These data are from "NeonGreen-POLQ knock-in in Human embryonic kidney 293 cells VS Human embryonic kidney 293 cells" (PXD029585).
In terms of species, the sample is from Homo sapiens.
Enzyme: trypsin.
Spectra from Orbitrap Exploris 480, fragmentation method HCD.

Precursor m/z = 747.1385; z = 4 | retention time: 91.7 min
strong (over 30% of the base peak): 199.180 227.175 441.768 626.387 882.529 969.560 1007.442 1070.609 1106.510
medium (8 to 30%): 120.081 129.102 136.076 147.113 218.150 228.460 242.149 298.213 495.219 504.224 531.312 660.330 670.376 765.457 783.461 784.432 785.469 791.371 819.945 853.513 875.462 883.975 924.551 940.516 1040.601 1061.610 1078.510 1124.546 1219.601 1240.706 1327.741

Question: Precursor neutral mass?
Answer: Computed: 2984.525 Da. Method: (m/z − 1.00728) × 4.

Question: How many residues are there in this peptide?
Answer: It contains 26 residues.

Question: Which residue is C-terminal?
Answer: That is lysine (K).

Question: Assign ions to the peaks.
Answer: 147.11 -> y(1) +K; 218.15 -> y(2) +A; 626.39 -> y(6); 853.51 -> y(8) +NL; 924.55 -> y(9) +A; 1061.61 -> y(10) +H; 531.31 -> y(10)(2+); 784.43 -> y(14)(2+); 819.95 -> y(15)(2+) +A; 883.98 -> y(16)(2+) +Q; 940.52 -> y(17)(2+) +I; 660.33 -> b(5); 791.37 -> b(6) +M; 1007.44 -> b(8) +SE; 504.22 -> b(8)(2+); 1106.51 -> b(9) +V; 1219.60 -> b(10) +I; 129.10 -> y(1)-H2O; 875.46 -> y(16)-NH3(2+); 495.22 -> b(8)-H2O(2+); 1078.51 -> a(9); 242.15 -> int IQ; 120.08 -> imm F; 136.08 -> imm Y

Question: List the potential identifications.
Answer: QRPMFMSEVIQAYETLHANLPPTLAK
Confidence: 0.99

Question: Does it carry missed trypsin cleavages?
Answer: The peptide contains none.

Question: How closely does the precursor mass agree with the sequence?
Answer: m/z (calc) = 747.1386; error = -0.1 ppm.

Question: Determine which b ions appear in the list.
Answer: b5, b6, b8, b9 and b10.